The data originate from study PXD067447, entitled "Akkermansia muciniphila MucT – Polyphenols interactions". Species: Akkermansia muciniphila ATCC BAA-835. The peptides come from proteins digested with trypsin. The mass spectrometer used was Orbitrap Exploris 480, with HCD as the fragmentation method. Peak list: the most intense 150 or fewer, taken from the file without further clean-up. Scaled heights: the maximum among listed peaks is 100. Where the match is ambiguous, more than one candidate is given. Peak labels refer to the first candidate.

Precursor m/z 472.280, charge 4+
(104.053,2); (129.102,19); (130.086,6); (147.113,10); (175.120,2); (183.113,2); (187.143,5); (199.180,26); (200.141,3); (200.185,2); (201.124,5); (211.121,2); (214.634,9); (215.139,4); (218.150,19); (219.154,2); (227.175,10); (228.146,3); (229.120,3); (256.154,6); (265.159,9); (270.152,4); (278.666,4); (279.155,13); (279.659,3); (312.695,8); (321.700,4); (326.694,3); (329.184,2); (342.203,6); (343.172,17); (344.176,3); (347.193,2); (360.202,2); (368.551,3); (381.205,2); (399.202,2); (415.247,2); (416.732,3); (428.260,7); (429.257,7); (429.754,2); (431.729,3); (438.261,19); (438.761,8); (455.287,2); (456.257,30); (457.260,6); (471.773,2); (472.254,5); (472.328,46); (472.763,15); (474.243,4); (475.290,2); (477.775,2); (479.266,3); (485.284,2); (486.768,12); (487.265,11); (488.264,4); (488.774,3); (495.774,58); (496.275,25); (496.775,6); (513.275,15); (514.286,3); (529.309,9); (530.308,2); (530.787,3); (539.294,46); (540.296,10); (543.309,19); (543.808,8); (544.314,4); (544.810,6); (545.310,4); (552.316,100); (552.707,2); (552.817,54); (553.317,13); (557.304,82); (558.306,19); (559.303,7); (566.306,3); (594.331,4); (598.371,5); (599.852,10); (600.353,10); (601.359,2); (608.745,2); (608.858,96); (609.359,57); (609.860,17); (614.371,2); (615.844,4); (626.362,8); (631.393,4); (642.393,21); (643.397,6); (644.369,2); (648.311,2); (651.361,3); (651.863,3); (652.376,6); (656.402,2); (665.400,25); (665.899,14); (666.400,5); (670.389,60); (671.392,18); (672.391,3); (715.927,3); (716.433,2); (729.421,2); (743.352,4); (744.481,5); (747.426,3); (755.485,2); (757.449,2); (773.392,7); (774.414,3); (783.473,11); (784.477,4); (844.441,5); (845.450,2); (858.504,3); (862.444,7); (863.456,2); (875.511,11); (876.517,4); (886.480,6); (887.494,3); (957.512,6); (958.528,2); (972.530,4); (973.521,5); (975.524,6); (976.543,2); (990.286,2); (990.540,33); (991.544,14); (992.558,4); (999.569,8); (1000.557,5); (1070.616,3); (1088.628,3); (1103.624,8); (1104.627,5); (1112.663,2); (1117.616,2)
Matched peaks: y1 +K at 147.11, y2 +A at 218.15, y3 +E at 347.19, y4 +K at 475.29, y5 +R at 631.39, y7 +MI at 875.51, y7^2+ at 438.26, y8 +D at 990.54, y8^2+ at 495.77, y9 +I at 1103.62, y9^2+ at 552.32, y9^3+ at 368.55, y10^2+ +L at 608.86, y11^2+ +I at 665.40, y12^2+ +T at 715.93, b2 +AR at 228.15, b3 +D at 343.17, b4 +I at 456.26, b5 +T at 557.30, b5^2+ at 279.16, b6 +I at 670.39, b7 +L at 783.47, y1-18 at 129.10, y1-17 at 130.09, y2-18 at 200.14, y2-17 at 201.12, y3-18 at 329.18, y7-18^2+ at 429.26, y8-18 at 972.53, y8-17 at 973.52, y8-18^2+ at 486.77, y9-18^2+ at 543.31, y10-18^2+ at 599.85, b2-17 at 211.12, b5-18 at 539.29, b5-18^2+ at 270.15, b6-18 at 652.38, b6-18^2+ at 326.69, a4 at 428.26, a5 at 529.31, a6 at 642.39, int. IT-28 at 187.14, int. IL-28 at 199.18, int. IT at 215.14, int. IL at 227.18, int. DI at 229.12, int. LID at 342.20, int. ILID at 455.29, int. RKEA at 485.28, immonium M at 104.05, int. IL-28 iso1 at 200.19, y2 iso1 at 219.15, b5^2+ iso1 at 279.66, b3 iso1 at 344.18, y7^2+ iso1 at 438.76, b4 iso1 at 457.26, y8-18^2+ iso1 at 487.27, y8^2+ iso1 at 496.28, y8^2+ iso2 at 496.78, a5 iso1 at 530.31, b5-18 iso1 at 540.30, y9-18^2+ iso1 at 543.81, y9-18^2+ iso2 at 544.31, y9^2+ iso1 at 552.82, y9^2+ iso2 at 553.32, b5 iso1 at 558.31, y10-18^2+ iso1 at 600.35, y10^2+ iso1 at 609.36, y10^2+ iso2 at 609.86, a6 iso1 at 643.40, y11^2+ iso1 at 665.90, y11^2+ iso2 at 666.40, b6 iso1 at 671.39, b6 iso2 at 672.39, y12^2+ iso1 at 716.43, b7 iso1 at 784.48, y7 iso1 at 876.52, y8 iso1 at 991.54, y9 iso1 at 1104.63
Proposed sequence: ARDITILIDMIRKEAK
Confidence: confident
PTMs: none; Formula: C82H148N24O24S; Calculated monoisotopic mass: 1885.0819 Da; Explained intensity: 79%; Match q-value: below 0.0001; Protein: Multifunctional fusion protein (murB, B2UPW2); Location: 729-744